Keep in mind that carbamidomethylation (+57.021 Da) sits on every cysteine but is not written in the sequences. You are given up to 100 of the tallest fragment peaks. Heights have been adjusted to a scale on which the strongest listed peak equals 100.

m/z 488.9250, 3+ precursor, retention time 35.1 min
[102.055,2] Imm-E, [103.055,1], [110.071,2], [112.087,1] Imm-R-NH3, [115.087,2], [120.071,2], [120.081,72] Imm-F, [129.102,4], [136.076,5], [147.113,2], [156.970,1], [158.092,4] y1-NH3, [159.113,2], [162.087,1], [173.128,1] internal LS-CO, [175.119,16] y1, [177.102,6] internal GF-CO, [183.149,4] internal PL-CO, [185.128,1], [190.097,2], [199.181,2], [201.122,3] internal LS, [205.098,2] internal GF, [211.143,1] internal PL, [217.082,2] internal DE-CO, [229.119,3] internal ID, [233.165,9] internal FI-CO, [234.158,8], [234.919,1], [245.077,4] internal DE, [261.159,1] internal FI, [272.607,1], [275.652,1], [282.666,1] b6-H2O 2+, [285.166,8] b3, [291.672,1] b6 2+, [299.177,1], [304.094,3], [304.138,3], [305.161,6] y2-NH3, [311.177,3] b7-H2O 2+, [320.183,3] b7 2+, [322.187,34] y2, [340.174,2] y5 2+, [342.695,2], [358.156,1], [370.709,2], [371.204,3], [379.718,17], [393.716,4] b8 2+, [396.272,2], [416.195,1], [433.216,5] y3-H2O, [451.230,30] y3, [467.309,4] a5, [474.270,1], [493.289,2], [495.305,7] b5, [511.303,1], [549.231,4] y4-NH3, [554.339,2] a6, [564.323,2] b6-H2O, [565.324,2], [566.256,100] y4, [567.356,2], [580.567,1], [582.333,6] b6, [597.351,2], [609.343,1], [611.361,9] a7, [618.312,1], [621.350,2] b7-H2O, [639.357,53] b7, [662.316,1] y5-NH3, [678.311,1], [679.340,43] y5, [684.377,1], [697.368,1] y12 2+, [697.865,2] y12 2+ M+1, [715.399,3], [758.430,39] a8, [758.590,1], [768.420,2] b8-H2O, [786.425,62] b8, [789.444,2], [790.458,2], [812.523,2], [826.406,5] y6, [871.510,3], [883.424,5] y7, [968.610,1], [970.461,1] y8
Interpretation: AGRPLSGFIDEFR
Probability: 99%
Bond coverage: 10 of 12; Stretches of unproven order: G2-R3, P4-L5

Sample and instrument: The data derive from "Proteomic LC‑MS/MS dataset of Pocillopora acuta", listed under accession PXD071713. Sample origin: Pocillopora acuta. Recorded for this sample: material: whole larvae (pool of 10); time: stage 4 settler. The proteins had been digested by trypsin. Precursors were fragmented using HCD; instrument: Q Exactive HF.